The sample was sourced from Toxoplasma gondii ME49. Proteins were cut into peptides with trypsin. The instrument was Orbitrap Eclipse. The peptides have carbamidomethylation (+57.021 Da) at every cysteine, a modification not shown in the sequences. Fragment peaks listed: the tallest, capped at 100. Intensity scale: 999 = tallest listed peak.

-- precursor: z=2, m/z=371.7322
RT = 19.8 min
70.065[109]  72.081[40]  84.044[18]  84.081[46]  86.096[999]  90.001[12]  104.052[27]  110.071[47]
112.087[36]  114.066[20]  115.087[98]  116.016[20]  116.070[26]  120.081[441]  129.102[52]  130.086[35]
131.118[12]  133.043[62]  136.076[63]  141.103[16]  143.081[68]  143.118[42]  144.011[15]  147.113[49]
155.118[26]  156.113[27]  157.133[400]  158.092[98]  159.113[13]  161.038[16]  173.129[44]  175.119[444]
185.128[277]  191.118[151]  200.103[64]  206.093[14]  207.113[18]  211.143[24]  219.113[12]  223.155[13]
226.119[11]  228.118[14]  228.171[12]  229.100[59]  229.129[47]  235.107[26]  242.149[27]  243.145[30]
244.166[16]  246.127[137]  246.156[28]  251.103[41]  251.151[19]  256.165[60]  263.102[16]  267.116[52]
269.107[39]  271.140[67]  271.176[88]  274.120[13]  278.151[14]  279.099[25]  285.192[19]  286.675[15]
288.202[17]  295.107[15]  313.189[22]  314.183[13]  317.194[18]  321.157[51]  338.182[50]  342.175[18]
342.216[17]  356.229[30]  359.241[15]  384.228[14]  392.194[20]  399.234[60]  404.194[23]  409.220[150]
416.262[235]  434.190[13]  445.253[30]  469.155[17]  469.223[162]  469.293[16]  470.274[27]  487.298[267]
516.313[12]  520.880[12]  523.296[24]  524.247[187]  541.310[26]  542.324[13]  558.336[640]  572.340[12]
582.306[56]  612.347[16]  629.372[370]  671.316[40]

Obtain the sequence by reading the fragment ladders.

Precursor: m/z 371.7322; charge: 2+; neutral mass: 741.450 Da.

Start at 19.018 (water plus a proton) and follow the y series from the C-terminus:
y1 175.119: +156.101 = R
y2 288.202: +113.083 = L/I
y3 359.241: +71.039 = A
y4 416.262: +57.021 = G
y5 487.298: +71.036 = A
y6 558.336: +71.038 = A
y7 629.372: +71.036 = A
What is left from the last y ion to MH+: 113.09 = L/I

Reading the b ions from the N-terminus, with a proton (1.007) as the start:
b2 185.128: +184.121 = perhaps A + L/I (order unknown)
b3 256.165: +71.037 = A
b ion 384.228: +128.063 = perhaps Q, or A + G (order unknown)
Step from the last b ion to MH+ less water: 340.22 = a gap of unknown composition

Peptide matched to the spectrum: LAAAGALR, computed mass 741.450 Da. Note that the steps do not separate L from I.

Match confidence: confident
Peak identities: 86.10 (imm L/I); 558.34 (y6); 175.12 (y1); 157.13 (a2); 629.37 (y7); 185.13 (b2); 487.30 (y5); 416.26 (y4); 115.09 (int AA-CO); 158.09 (y1-NH3); 271.18 (y2-NH3); 143.08 (int AA); 271.14 (int AAAG); 200.10 (int AAG); 256.17 (b3); 399.23 (y4-NH3); 112.09 (imm R-NH3); 356.23 (a5); 242.15 (int GAL); 470.27 (y5-NH3); 541.31 (y6-NH3); 313.19 (int AGAL); 288.20 (y2); 342.22 (y3-NH3); 612.35 (y7-NH3); 359.24 (y3); 384.23 (b5); 228.17 (a3)